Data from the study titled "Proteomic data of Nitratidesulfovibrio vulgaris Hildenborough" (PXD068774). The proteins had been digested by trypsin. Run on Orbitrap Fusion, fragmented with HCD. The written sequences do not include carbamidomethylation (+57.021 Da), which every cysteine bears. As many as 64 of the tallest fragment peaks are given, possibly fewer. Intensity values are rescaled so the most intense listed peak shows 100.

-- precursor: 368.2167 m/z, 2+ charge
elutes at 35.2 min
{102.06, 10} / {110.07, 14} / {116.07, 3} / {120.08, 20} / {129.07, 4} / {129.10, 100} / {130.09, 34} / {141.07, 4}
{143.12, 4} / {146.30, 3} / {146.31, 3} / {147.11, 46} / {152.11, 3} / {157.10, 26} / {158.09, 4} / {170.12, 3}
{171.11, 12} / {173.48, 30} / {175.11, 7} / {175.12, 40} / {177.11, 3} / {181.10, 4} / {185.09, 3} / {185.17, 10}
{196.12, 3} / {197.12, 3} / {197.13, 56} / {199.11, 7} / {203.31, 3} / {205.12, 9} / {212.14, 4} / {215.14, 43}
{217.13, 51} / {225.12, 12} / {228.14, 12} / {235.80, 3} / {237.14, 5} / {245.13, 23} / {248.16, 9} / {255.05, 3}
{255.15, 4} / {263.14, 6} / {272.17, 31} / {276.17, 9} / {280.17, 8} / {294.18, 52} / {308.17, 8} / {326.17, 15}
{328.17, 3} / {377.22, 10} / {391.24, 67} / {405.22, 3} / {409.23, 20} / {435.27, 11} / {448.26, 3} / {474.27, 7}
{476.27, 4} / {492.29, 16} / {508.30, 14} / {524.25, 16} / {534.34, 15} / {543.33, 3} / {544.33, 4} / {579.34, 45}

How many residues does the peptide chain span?
7 residues long.

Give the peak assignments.
175.12 y1 +R, 272.17 y2 +P, 409.23 y3 +H, 508.30 y4 +V, 579.34 y5 +A, 157.10 b2 +GV, 228.14 b3 +A, 158.09 y1-NH3, 255.15 y2-NH3, 129.10 a2, 308.17 internal-AVH, 110.07 immonium H

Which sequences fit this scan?
GVAVHPR
Confidence in the match: confident
Could also be: none